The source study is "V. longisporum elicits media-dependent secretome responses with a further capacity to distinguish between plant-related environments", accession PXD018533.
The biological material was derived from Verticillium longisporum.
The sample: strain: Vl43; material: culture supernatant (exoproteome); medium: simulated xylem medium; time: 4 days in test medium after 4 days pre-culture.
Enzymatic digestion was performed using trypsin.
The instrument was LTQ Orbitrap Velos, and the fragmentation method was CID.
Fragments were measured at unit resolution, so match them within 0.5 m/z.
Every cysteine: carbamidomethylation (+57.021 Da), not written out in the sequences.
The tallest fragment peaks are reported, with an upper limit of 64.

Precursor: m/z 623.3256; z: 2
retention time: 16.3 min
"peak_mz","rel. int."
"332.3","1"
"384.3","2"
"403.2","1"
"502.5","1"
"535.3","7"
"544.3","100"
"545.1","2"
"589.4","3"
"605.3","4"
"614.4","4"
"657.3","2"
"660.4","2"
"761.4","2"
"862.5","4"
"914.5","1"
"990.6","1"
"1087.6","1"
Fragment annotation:
mz,ion
332.3,y(4)
403.2,y(5) +A
589.4,y(7) +SV
660.4,y(8) +A
761.4,y(9) +T
862.5,y(10) +T
990.6,y(12) +GA
544.3,y(13) 2+ +P
384.3,b(5)
657.3,b(8) +TTA
914.5,b(11) +SVA
535.3,y(13)-H2O 2+
614.4,parent-H2O 2+
Shortlist:
  SAPGATTASVAAGGK: 0.99
Calculated monoisotopic mass: 1244.6361 Da | Backbone bonds with an ion: 8 of 14 | Residues whose order the peaks leave open: S1-A2, G4-A5, S9-V10, A12-K15